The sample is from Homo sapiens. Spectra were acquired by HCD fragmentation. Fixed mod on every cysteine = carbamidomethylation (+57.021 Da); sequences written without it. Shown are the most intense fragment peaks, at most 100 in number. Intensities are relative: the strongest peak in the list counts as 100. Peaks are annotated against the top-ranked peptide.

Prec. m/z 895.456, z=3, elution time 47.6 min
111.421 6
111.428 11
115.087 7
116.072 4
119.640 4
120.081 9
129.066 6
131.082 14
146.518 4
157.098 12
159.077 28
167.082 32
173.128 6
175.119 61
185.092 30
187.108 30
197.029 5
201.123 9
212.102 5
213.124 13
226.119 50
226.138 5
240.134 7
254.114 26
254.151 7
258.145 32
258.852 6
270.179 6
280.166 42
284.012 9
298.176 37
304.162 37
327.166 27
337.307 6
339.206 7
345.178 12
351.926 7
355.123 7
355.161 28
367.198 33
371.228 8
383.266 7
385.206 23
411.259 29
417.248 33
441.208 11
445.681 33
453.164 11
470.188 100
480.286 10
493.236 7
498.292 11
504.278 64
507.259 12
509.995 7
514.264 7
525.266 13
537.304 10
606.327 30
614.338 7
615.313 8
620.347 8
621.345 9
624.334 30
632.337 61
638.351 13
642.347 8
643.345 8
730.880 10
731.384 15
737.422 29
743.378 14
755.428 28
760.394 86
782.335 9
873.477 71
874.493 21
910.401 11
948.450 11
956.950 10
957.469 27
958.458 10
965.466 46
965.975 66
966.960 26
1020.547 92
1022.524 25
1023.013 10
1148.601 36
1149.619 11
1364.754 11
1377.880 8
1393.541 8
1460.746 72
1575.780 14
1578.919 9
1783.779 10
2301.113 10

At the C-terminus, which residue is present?
R, that is, arginine.

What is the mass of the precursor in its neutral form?
Neutral mass = 3 × (m/z − 1.00728) = 2683.346 Da.

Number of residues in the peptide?
It has 24 residues.

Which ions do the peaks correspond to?
y1 +R (175.119), y2 +E (304.162), y3 +L (417.248), y4 +S (504.278), y5 +Q (632.337), y6 +Q (760.394), y7 +L (873.477), y8 +F (1020.547), y9 +Q (1148.601), y12 +PSQ (1460.746), y12²⁺ (730.880), y13 +D (1575.780), y16²⁺ +PQE (965.466), b2 +SA (159.077), b3 +V (258.145), b4 +S (345.178), b7 +PSI (642.347), b8 +I (755.428), y5-NH3 (615.313), y16-NH3²⁺ (956.950), b3-H2O (240.134), b4-H2O (327.166), b7-H2O (624.334), b8-H2O (737.422), a2 (131.082), int. SP-CO (157.098), int. SP-H2O (167.082), int. SI-CO (173.128), int. SP (185.092), int. VS (187.108), int. SI (201.123), int. PQ (226.119), int. PSI-H2O (280.166), int. PSI (298.176), int. IPQ (339.206), int. PQE (355.161), int. SPSI (385.206), int. PSII (411.259), int. PSQQ (441.208), int. PQED (470.188), imm. F (120.081), y12²⁺ 13C (731.384), y16²⁺ 13C (965.975)

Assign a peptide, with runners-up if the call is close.
1. SAVSPSIIPQEDPSQQFLQQSLER, 0.99